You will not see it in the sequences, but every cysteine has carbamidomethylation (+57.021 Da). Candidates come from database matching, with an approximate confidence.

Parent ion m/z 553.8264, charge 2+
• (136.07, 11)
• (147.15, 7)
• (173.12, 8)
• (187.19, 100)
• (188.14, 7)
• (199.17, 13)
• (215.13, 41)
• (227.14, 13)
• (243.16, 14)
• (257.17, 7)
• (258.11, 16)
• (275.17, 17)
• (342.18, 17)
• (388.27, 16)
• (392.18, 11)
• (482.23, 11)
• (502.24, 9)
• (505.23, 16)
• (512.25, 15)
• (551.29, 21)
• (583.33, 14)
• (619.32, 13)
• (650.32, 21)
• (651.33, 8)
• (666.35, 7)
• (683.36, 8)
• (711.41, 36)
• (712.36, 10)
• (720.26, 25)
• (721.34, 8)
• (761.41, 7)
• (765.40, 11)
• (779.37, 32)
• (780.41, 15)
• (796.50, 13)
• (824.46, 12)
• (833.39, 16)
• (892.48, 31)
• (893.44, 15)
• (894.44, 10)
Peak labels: 147.15 = y1 +K, 275.17 = y2 +Q, 388.27 = y3 +L, 551.29 = y4 +Y, 650.32 = y5 +V, 779.37 = y6 +E, 892.48 = y7 +I, 215.13 = b2 +TL, 257.17 = y2-H2O, 258.11 = y2-NH3, 761.41 = y6-H2O, 187.19 = a2, 136.07 = Imm-Y, 651.33 = y5 13C, 780.41 = y6 13C, 893.44 = y7 13C
Match: TLIEVYLQK
Conf.: secure
Elemental formula: C52H87N11O15; Theoretical neutral mass: 1105.6383 Da; Precursor error: -0.1 ppm; Bonds covered: 7 of 8; Measured neutral mass: 1105.638 Da; Order not fixed by the main ion series: T1-L2

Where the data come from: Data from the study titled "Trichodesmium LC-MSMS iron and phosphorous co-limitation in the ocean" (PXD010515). The origin of the sample is Trichodesmium erythraeum IMS101. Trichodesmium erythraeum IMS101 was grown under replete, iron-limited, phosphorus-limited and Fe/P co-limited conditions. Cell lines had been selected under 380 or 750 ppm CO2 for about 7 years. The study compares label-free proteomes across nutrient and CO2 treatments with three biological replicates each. The sample: strain: IMS101. Protein cleavage by trypsin. Instrument = Orbitrap Fusion. MS2 resolution: low (0.5 m/z tolerance).